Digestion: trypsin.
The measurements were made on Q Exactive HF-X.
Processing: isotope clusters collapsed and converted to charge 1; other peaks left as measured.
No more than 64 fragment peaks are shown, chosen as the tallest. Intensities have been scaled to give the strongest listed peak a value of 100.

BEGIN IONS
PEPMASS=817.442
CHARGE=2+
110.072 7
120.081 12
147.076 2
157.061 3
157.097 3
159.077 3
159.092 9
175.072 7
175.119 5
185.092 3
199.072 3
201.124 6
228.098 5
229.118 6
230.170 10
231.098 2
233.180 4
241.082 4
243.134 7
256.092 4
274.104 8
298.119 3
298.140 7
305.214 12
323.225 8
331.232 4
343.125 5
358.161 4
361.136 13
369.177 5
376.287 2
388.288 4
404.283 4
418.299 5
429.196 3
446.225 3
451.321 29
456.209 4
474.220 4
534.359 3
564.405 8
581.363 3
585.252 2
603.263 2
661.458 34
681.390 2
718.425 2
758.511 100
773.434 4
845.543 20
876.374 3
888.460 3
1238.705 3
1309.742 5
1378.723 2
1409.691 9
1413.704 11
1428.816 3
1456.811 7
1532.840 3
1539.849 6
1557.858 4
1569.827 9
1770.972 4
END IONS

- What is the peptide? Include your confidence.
  SSADLEWSPPLK[TMTpro], very strong, 99%

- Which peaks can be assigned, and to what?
  a2 147.076
b2-H2O 157.061
internal SP-CO 157.097
internal SA 159.077
Imm-W 159.092
b2 175.072
internal SP 185.092
internal DL-CO 201.124
b3-H2O 228.098
internal DL 229.118
internal LE 243.134
internal SAD-H2O 256.092
internal SAD 274.104
tag ion 305.214
b4-H2O 343.125
internal DLE 358.161
b4 361.136
internal ADLE 429.196
a5 446.225
y1 451.321
b5-H2O 456.209
b5 474.220
y2 564.405
b6-H2O 585.252
b6 603.263
y3 661.458
y4 758.511
y5 845.543
b8 876.374

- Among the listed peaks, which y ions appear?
  y1, y2, y3, y4 and y5.

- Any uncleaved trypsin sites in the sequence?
  It has none.